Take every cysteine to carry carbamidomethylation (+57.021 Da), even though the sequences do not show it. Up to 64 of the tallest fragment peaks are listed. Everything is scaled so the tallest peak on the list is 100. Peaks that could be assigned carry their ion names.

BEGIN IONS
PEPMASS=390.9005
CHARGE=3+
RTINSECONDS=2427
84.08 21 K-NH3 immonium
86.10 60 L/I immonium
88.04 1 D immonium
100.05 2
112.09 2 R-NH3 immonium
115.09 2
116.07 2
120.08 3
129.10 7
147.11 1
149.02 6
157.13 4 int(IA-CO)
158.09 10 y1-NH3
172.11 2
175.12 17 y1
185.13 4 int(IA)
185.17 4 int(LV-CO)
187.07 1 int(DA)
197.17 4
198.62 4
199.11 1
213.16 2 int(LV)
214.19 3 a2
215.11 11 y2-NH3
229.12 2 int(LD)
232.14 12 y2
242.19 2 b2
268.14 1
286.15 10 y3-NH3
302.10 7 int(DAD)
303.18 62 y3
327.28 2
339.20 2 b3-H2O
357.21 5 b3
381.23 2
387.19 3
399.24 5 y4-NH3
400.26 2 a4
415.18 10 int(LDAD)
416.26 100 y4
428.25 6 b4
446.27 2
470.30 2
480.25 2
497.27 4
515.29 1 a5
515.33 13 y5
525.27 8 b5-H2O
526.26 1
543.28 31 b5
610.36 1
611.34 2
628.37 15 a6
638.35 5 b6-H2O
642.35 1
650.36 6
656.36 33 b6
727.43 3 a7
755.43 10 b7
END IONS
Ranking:
1. KLDADLVIAGR: confident
Modified residues: none; Calculated mass: 1169.6768 Da; Explained intensity: 88%; Backbone bonds with an ion: 9 of 10; Source protein: Electron transfer flavoprotein subunit beta (etfB, A0A0B7GYW9); Protein positions: 107-117; Measured neutral mass: 1169.680 Da; Residues whose order the peaks leave open: K1-L2

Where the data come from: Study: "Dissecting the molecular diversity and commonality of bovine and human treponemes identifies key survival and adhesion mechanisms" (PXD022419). The sample: organism: Treponema phagedenis; material: cell pellet. Digested with trypsin. Spectrometer: Q Exactive.